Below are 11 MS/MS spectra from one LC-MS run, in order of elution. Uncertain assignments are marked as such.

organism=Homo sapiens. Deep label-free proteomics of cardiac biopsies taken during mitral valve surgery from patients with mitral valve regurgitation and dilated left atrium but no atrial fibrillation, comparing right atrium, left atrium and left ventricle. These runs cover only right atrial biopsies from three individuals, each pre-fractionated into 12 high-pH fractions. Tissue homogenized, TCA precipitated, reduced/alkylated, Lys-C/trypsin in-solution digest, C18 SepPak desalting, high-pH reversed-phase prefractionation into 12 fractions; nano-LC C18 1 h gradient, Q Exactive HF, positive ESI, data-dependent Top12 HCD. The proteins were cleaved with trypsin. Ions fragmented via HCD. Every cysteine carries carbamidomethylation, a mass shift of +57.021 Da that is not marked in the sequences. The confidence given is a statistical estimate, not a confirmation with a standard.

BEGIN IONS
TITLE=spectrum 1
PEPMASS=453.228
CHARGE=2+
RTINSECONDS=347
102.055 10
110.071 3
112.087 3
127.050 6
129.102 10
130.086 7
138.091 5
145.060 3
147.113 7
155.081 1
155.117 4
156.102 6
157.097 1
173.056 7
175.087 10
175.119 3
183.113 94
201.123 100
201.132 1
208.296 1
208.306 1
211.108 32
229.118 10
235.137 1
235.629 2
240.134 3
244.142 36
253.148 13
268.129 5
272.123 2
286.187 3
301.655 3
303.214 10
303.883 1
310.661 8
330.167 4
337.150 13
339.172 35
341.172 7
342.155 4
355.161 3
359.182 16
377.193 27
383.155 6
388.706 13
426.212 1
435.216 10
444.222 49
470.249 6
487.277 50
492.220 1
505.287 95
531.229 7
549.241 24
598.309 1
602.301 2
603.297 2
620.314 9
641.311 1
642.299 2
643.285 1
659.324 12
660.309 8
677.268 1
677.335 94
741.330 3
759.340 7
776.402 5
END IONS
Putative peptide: EVGDW[Oxidation]RK
Probability correct: 90%
Cleavages seen: 6 of 6
Assignments: 102.06 (a1), 112.09 (imm. R-NH3), 129.10 (y1-H2O), 130.09 (y1-NH3), 145.06 (GD-CO internal), 147.11 (y1), 157.10 (VG internal), 173.06 (GD internal), 201.12 (a2), 211.11 (b2-H2O), 229.12 (b2), 268.13 (b3-H2O), 272.12 (VGD internal), 286.19 (y2-NH3), 301.66 (y4-H2O++), 303.21 (y2), 310.66 (y4++), 330.17 (y5-H2O++), 339.17 (y5++), 359.18 (W[Oxidation]R internal), 383.16 (b4-H2O), 388.71 (y6++), 444.22 (p-H2O++), 487.28 (y3-H2O), 505.29 (y3), 531.23 (GDW[Oxidation]R internal), 602.30 (y4-H2O), 620.31 (y4), 659.32 (y5-H2O), 660.31 (y5-NH3), 677.34 (y5), 741.33 (b6-H2O), 759.34 (b6), 776.40 (y6)

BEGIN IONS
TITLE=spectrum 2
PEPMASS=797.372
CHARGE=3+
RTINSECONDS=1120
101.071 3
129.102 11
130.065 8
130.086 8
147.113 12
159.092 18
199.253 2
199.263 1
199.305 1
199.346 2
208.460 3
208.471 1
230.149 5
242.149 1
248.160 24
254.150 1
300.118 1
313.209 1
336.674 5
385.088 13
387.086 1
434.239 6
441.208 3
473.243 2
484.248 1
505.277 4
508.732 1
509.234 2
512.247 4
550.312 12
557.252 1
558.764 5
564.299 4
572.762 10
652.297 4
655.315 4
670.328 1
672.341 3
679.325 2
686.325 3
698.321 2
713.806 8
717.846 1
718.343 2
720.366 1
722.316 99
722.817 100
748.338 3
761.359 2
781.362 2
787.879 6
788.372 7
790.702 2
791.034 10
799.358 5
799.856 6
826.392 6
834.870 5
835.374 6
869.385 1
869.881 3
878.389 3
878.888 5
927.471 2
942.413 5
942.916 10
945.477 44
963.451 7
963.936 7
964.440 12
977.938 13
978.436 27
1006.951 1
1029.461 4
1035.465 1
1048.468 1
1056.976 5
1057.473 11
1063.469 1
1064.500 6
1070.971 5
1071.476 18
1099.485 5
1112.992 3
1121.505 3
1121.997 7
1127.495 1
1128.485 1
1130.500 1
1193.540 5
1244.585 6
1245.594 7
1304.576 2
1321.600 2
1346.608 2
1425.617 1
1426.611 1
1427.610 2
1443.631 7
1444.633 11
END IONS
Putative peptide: RRETEPSCQPSDPGASQAWTK with an M+2 precursor
Probability correct: 99%
Cleavages seen: 12 of 20
Assignments: 101.07 (imm. Q), 129.10 (y1-H2O), 130.09 (y1-NH3), 147.11 (y1), 159.09 (imm. W), 230.15 (y2-H2O), 248.16 (y2), 300.12 (PSD internal), 313.21 (b2), 336.67 (b5++), 434.24 (y3), 441.21 (PGASQ internal), 473.24 (y9++), 505.28 (y4), 508.73 (b8++), 509.23 (b8++ 13C), 512.25 (PGASQA internal), 572.76 (b9++), 655.32 (b5-NH3), 672.34 (b5), 713.81 (b12-NH3++), 720.37 (y6), 722.32 (b12++), 722.82 (b12++ 13C), 790.70 (p-H2O+++), 791.03 (p-NH3+++), 799.36 (b14++), 799.86 (b14++ 13C), 834.87 (b15++), 835.37 (b15++ 13C), 869.39 (b16-H2O++), 869.88 (b16-NH3++), 878.39 (b16++), 878.89 (b16++ 13C), 927.47 (y9-H2O), 942.41 (b17++), 942.92 (b17++ 13C), 945.48 (y9), 977.94 (b18++), 978.44 (b18++ 13C), 1070.97 (b19++), 1071.48 (b19++ 13C), 1112.99 (b20-NH3++), 1121.51 (b20++), 1127.50 (b9-NH3), 1130.50 (y11-NH3), 1244.59 (y12), 1245.59 (y12 13C), 1425.62 (b12-H2O), 1426.61 (b12-NH3), 1427.61 (b12-NH3 13C), 1443.63 (b12), 1444.63 (b12 13C)

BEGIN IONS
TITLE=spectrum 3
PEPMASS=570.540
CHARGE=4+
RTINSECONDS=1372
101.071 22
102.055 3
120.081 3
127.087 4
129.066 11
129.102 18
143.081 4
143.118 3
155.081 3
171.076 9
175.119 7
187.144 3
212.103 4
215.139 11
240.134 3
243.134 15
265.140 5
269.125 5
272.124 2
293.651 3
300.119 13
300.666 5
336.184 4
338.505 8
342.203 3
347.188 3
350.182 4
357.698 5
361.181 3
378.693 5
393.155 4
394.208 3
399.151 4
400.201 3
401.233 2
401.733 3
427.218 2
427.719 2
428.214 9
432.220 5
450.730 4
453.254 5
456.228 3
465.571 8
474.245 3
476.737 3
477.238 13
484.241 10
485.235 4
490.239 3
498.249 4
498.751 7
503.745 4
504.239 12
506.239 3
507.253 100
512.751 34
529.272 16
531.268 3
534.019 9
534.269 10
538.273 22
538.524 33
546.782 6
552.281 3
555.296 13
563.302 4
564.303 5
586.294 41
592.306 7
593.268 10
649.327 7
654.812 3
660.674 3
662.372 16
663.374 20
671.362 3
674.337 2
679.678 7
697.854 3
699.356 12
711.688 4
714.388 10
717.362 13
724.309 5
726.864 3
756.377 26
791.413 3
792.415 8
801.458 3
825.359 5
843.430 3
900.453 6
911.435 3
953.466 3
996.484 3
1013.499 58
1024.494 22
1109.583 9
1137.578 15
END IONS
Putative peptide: GAPGNRGFPGQDGLAGP[Oxidation]KGAPGER
Probability correct: 20%
Other contenders: GAPGNRGFP[Oxidation]GQDGLAGPKGAPGER (prob. 10%); GAP[Oxidation]GNRGFPGQDGLAGPKGAPGER (prob. 5%); anything else (prob. 65%)
Assignments for the first candidate: 101.07 (a2), 102.06 (imm. E), 120.08 (imm. F), 129.07 (b2), 175.12 (y1), 265.14 (y5++), 293.65 (y6++), 357.70 (y7++), 361.18 (y3), 427.72 (b9++), 456.23 (b10++), 529.27 (y5), 538.52 (y22++++), 563.30 (y12++), 586.29 (y6), 714.39 (y7)

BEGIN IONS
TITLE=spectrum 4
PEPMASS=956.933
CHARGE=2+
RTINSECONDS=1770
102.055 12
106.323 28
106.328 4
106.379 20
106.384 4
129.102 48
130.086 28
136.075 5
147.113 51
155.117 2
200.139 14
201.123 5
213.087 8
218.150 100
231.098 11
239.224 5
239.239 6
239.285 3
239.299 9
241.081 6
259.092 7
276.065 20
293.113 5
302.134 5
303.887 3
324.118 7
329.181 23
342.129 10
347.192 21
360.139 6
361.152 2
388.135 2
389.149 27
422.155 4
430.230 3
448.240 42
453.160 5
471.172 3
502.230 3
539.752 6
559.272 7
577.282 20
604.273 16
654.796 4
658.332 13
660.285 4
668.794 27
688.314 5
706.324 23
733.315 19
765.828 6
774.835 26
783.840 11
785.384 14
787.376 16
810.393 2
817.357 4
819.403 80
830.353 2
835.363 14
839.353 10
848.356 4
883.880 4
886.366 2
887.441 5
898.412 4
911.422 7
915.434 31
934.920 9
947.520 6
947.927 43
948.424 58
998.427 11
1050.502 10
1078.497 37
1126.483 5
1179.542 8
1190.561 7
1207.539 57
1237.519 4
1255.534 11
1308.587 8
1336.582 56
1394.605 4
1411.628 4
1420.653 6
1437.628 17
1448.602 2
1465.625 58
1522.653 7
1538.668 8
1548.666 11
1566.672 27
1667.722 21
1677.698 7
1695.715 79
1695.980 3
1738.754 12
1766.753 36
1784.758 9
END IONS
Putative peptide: CDLLREQYEEETEAK
Probability correct: 99%
Cleavages seen: 13 of 14
Assignments: 102.06 (imm. E), 129.10 (y1-H2O), 130.09 (y1-NH3), 136.08 (imm. Y), 147.11 (y1), 200.14 (y2-H2O), 201.12 (y2-NH3), 213.09 (ET-H2O internal), 218.15 (y2), 231.10 (ET internal), 241.08 (EE-H2O internal), 259.09 (EE internal), 276.07 (b2), 293.11 (YE internal), 302.13 (TEA internal), 329.18 (y3-H2O), 342.13 (EET-H2O internal), 347.19 (y3), 360.14 (EET internal), 361.15 (a3), 388.14 (EEE internal), 389.15 (b3), 422.16 (YEE internal), 430.23 (y4-H2O), 448.24 (y4), 502.23 (b4), 539.75 (b8++), 559.27 (y5-H2O), 577.28 (y5), 604.27 (b9++), 658.33 (b5), 660.29 (b10-NH3++), 668.79 (b10++), 688.31 (y6-H2O), 706.32 (y6), 733.32 (b11++), 774.84 (b12-H2O++), 783.84 (b12++), 787.38 (b6), 810.39 (y13-H2O++), 817.36 (y7-H2O), 819.40 (y13++), 835.36 (y7), 839.35 (b13-H2O++), 848.36 (b13++), 883.88 (b14++), 887.44 (a7), 898.41 (b7-NH3), 915.43 (b7), 947.93 (p-H2O++), 948.42 (p-NH3++), 998.43 (y8), 1050.50 (a8), 1078.50 (b8), 1126.48 (y9), 1179.54 (a9), 1207.54 (b9), 1237.52 (y10-H2O), 1255.53 (y10), 1308.59 (a10), 1336.58 (b10), 1394.61 (y11-NH3), 1411.63 (y11), 1437.63 (a11), 1448.60 (b11-NH3), 1465.63 (b11), 1538.67 (a12), 1548.67 (b12-H2O), 1566.67 (b12), 1667.72 (a13), 1677.70 (b13-H2O), 1695.72 (b13), 1738.75 (a14), 1766.75 (b14)

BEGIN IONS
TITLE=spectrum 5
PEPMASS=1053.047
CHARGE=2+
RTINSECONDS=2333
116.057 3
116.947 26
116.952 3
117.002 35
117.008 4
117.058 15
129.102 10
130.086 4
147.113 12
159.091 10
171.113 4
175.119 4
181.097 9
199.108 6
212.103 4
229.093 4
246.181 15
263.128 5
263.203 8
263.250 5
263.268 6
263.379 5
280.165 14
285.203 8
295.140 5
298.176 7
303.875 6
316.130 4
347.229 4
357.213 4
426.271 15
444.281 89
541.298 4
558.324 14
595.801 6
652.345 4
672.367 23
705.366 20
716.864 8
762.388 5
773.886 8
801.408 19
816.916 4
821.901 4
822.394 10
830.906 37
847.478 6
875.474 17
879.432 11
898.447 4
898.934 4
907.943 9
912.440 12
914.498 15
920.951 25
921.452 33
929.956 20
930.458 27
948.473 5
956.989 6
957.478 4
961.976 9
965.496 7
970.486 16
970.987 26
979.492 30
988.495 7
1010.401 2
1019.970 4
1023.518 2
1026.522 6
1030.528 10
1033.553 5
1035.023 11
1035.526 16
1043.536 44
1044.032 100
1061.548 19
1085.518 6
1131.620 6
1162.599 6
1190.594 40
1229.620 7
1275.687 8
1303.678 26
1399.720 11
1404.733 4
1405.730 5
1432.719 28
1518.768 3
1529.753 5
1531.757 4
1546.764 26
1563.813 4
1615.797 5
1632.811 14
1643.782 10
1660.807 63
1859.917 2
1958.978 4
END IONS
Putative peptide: RKGFSEGLWEIENNPTVK with an M+1 precursor
Probability correct: 99%
Cleavages seen: 14 of 17
Assignments: 129.10 (y1-H2O), 130.09 (y1-NH3), 147.11 (y1), 159.09 (imm. W), 171.11 (GL internal), 181.10 (PT-H2O internal), 199.11 (PT internal), 212.10 (NP internal), 229.09 (NN internal), 246.18 (y2), 280.17 (PTV-H2O internal), 285.20 (b2), 298.18 (PTV internal), 316.13 (WE internal), 347.23 (y3), 426.27 (y4-H2O), 444.28 (y4), 541.30 (y5-NH3), 558.32 (y5), 595.80 (b10++), 652.35 (b11++), 672.37 (y6), 705.37 (b6), 716.86 (b12++), 762.39 (b7), 773.89 (b13++), 801.41 (y7), 821.90 (b14-H2O++), 822.39 (b14-NH3++), 830.91 (b14++), 847.48 (a8), 875.47 (b8), 879.43 (b15++), 914.50 (y8), 920.95 (b16-H2O++), 921.45 (b16-NH3++), 929.96 (b16++), 930.46 (b16++ 13C), 965.50 (y17-H2O++), 970.49 (b17-H2O++), 970.99 (b17-NH3++), 979.49 (b17++), 1033.55 (a9), 1043.54 (y9), 1044.03 (p-NH3++), 1061.55 (b9), 1162.60 (a10), 1190.59 (b10), 1229.62 (y10), 1275.69 (a11), 1303.68 (b11), 1399.72 (y12), 1404.73 (a12), 1405.73 (a12 13C), 1432.72 (b12), 1518.77 (a13), 1546.76 (b13), 1615.80 (y14), 1632.81 (a14), 1643.78 (b14-NH3), 1660.81 (b14)

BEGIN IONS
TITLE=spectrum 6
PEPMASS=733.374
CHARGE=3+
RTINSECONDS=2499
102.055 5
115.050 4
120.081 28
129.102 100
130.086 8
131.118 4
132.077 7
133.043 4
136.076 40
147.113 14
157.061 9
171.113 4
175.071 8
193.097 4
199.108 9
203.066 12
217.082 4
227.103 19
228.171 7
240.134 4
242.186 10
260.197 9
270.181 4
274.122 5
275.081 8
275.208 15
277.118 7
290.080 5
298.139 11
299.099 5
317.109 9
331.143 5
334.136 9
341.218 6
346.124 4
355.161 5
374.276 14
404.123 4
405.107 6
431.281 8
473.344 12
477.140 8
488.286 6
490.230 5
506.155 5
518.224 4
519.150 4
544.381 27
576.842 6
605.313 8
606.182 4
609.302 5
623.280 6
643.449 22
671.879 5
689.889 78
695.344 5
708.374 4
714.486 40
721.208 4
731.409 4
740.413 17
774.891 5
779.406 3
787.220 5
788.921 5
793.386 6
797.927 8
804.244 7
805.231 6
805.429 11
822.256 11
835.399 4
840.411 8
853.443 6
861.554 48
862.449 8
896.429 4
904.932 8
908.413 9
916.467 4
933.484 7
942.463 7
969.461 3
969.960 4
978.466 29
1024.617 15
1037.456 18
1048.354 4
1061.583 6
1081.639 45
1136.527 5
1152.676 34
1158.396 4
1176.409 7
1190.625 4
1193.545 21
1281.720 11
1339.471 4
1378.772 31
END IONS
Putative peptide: LKFEMTEQEKQSITDELK with an M+1 precursor
Probability correct: 99%
Cleavages seen: 12 of 17
Assignments: 102.06 (imm. E), 120.08 (imm. F), 129.10 (y1-H2O), 130.09 (y1-NH3), 147.11 (y1), 242.19 (b2), 260.20 (y2), 605.31 (y5), 695.34 (y17+++), 774.89 (y13++), 805.43 (y7), 840.41 (y14++), 896.43 (b15-NH3++), 904.93 (b15++), 916.47 (y8-NH3), 933.48 (y8), 969.46 (b16++), 969.96 (y16-NH3++), 978.47 (y16++), 1061.58 (y9), 1136.53 (b9), 1190.63 (y10)

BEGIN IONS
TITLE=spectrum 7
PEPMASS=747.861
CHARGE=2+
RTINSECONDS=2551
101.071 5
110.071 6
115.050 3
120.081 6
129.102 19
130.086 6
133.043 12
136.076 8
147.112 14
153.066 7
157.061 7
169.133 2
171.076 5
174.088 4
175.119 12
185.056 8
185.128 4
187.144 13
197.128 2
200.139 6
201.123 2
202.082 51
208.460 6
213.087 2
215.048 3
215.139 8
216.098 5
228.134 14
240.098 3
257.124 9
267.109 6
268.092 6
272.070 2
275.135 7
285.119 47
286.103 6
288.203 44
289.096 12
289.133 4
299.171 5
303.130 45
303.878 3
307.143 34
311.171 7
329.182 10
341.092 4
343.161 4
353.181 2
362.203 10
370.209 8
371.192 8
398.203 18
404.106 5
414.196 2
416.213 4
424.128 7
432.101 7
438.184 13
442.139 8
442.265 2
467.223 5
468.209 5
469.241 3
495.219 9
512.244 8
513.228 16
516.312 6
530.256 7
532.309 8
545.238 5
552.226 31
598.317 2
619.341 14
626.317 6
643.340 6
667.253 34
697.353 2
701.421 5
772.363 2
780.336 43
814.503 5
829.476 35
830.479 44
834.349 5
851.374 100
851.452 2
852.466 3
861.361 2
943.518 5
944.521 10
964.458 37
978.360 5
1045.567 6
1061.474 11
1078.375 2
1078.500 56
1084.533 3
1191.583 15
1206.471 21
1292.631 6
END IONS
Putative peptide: SNTLNIALDNMCK with an M+1 precursor
Probability correct: 99%
Cleavages seen: 11 of 12
Assignments: 129.10 (y1-H2O), 130.09 (y1-NH3), 133.04 (imm. C(cam)), 147.11 (y1), 174.09 (a2), 185.06 (b2-NH3), 185.13 (IA internal), 187.14 (TL-CO internal), 197.13 (TL-H2O internal), 200.14 (LN-CO internal), 202.08 (b2), 215.14 (TL internal), 216.10 (NT internal), 228.13 (LN internal), 275.14 (a3), 285.12 (b3-H2O), 286.10 (b3-NH3), 289.13 (y2-H2O), 299.17 (NIA internal), 303.13 (b3), 307.14 (y2), 311.17 (NTL-H2O internal), 329.18 (NTL internal), 343.16 (LDN internal), 398.20 (b4-H2O), 414.20 (ALDN internal), 416.21 (b4), 438.18 (y3), 442.27 (TLNI internal), 512.24 (b5-H2O), 513.23 (b5-NH3), 530.26 (b5), 552.23 (y4), 626.32 (b6-NH3), 643.34 (b6), 667.25 (y5), 697.35 (b7-NH3), 780.34 (y6), 834.35 (y7-NH3), 851.37 (y7), 964.46 (y8), 1061.47 (y9-NH3), 1078.50 (y9), 1191.58 (y10), 1292.63 (y11)

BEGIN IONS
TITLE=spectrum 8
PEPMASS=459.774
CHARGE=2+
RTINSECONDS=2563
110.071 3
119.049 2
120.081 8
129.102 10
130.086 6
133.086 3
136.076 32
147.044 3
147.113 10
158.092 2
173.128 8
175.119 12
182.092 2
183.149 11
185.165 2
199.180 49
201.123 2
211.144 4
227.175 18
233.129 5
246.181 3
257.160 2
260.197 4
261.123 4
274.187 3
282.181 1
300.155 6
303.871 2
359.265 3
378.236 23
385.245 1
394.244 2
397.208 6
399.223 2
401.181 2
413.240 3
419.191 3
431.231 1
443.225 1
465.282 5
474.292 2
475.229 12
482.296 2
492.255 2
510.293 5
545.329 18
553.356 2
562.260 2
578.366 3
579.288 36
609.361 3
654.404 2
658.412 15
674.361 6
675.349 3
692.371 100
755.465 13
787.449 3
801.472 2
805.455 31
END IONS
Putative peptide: ILLSW[Dioxidation]VR
Probability correct: 90%
Cleavages seen: 6 of 6
Assignments: 158.09 (y1-NH3), 173.13 (LS-CO internal), 175.12 (y1), 199.18 (a2), 201.12 (LS internal), 227.18 (b2), 257.16 (y2-NH3), 274.19 (y2), 401.18 (LSW[Dioxidation]-H2O internal), 419.19 (LSW[Dioxidation] internal), 475.23 (y3-NH3), 492.26 (y3), 562.26 (y4-NH3), 579.29 (y4), 674.36 (y5-H2O), 675.35 (y5-NH3), 692.37 (y5), 787.45 (y6-H2O), 805.46 (y6)

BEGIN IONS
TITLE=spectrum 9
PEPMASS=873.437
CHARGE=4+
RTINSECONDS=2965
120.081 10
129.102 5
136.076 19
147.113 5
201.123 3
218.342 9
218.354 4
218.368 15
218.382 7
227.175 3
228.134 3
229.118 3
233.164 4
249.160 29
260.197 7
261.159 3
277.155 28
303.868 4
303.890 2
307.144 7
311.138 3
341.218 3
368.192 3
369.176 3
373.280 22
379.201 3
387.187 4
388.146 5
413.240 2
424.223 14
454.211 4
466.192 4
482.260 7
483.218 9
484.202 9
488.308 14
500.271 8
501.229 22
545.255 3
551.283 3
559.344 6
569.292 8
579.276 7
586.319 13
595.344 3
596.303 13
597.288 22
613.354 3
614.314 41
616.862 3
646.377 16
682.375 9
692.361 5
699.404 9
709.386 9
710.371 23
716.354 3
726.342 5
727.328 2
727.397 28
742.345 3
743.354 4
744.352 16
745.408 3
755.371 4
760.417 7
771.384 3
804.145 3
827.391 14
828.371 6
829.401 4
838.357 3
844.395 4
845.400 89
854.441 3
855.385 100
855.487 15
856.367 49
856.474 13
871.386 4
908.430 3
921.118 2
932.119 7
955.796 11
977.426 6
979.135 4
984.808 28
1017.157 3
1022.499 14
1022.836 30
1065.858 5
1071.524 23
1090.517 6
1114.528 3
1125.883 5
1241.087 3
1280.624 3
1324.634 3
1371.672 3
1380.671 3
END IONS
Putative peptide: LYFLSAASRPLCSGGHASNKEKEMVTSLFCK with an M+2 precursor
Probability correct: 98%
Cleavages seen: 15 of 30
Assignments: 120.08 (imm. F), 129.10 (y1-H2O), 136.08 (imm. Y), 147.11 (y1), 249.16 (a2), 277.16 (b2), 307.14 (y2), 369.18 (EKE-H2O internal), 387.19 (EKE internal), 424.22 (b3), 454.21 (y3), 755.37 (y6), 827.39 (y22+++), 854.44 (y7), 908.43 (y24+++), 932.12 (y25+++), 955.80 (y26+++), 984.81 (y27+++), 1022.50 (y28+++), 1022.84 (y28+++ 13C), 1071.52 (y29+++), 1114.53 (y9), 1125.88 (y30+++), 1371.67 (y11)

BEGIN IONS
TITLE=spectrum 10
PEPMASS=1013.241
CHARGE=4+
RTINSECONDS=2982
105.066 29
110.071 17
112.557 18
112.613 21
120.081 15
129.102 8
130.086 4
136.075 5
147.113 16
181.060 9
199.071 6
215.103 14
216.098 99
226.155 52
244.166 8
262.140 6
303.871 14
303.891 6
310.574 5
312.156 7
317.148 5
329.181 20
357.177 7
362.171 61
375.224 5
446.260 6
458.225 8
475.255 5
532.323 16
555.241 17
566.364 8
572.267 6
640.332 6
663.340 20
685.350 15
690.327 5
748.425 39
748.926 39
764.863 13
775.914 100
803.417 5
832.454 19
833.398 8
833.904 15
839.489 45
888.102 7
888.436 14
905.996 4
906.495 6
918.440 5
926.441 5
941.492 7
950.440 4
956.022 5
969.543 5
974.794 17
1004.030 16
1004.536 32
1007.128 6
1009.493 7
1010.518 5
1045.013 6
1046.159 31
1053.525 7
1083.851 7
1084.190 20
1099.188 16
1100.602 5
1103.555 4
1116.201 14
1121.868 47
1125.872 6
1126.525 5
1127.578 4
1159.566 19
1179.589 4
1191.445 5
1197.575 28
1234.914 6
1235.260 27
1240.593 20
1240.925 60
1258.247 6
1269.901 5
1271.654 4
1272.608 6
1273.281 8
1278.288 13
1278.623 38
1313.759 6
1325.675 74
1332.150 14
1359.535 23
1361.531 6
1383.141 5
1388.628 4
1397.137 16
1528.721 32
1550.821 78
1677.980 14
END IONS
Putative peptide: SQIENINLTN[Deamidated]GSNGRNTESPAAIHPCGNPTVIEDALDK with an M+2 precursor
Probability correct: 45%
Other contenders: SQIENINLTNGSN[Deamidated]GRNTESPAAIHPCGNPTVIEDALDK with an M+2 precursor (prob. 25%); SQIENINLTNGSNGRN[Deamidated]TESPAAIHPCGNPTVIEDALDK with an M+2 precursor (prob. 10%); SQIENIN[Deamidated]LTNGSNGRNTESPAAIHPCGNPTVIEDALDK with an M+2 precursor (prob. 5%)
Assignments for the first candidate: 110.07 (imm. H), 129.10 (y1-H2O), 130.09 (y1-NH3), 147.11 (y1), 199.07 (b2-NH3), 216.10 (b2), 262.14 (y2), 312.16 (b3-NH3), 329.18 (b3), 357.18 (IEN internal), 375.22 (y3), 446.26 (y4), 458.23 (b4), 555.24 (b5-NH3), 572.27 (b5), 685.35 (b6), 690.33 (y6), 764.86 (y14++), 803.42 (y7), 833.40 (y15++), 833.90 (y15++ 13C), 888.10 (y25+++), 888.44 (y25+++ 13C), 926.44 (b26+++), 1009.49 (y19++), 1046.16 (y30+++), 1083.85 (y31+++), 1084.19 (y31+++ 13C), 1121.87 (y32+++), 1126.53 (b22-H2O++), 1159.57 (y33+++), 1197.58 (y34+++), 1240.59 (y35+++), 1240.93 (y35+++ 13C), 1271.65 (y12), 1272.61 (b12), 1278.29 (y36+++), 1278.62 (y36+++ 13C), 1528.72 (y14)

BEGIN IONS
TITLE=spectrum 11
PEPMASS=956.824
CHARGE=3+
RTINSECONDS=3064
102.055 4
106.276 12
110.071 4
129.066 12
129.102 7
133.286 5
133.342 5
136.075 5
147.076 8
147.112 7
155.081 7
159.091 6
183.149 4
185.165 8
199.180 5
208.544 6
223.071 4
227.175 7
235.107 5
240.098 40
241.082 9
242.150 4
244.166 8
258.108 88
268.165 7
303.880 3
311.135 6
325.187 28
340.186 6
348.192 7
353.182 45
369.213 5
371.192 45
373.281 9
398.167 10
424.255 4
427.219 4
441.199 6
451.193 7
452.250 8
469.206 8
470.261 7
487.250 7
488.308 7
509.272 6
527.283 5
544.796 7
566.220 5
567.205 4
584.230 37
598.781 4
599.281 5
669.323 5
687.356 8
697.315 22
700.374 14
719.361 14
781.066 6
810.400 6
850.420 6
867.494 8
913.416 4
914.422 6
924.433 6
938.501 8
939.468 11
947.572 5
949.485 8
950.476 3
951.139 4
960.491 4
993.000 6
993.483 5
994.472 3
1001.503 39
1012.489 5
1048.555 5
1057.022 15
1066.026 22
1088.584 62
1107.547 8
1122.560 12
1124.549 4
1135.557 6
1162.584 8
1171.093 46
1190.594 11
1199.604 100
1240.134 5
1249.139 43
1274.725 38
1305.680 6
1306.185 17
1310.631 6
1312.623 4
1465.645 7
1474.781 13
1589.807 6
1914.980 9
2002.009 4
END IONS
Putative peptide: EQIVGPLESPVEDSLWPYKGRPENK with an M+1 precursor
Probability correct: 99%
Cleavages seen: 14 of 24
Assignments: 102.06 (a1), 129.10 (y1-H2O), 136.08 (imm. Y), 147.11 (y1), 155.08 (GP internal), 159.09 (imm. W), 240.10 (b2-H2O), 241.08 (b2-NH3), 242.15 (QI internal), 258.11 (b2), 268.17 (GPL internal), 340.19 (PLE internal), 353.18 (b3-H2O), 371.19 (b3), 427.22 (PLES internal), 441.20 (PVED internal), 452.25 (b4-H2O), 470.26 (b4), 487.25 (y4), 509.27 (b5-H2O), 527.28 (b5), 544.80 (y9++), 700.37 (y6), 993.00 (y17-NH3++), 1001.50 (y17++), 1057.02 (y18-H2O++), 1066.03 (y18++), 1088.58 (y9), 1122.56 (y19++), 1162.58 (y20-NH3++), 1171.09 (y20++), 1190.59 (y21-H2O++), 1199.60 (y21++), 1240.13 (y22-H2O++), 1249.14 (y22++), 1305.68 (y23++), 1306.19 (y23++ 13C), 1474.78 (y12), 1589.81 (y13), 1914.98 (y16), 2002.01 (y17)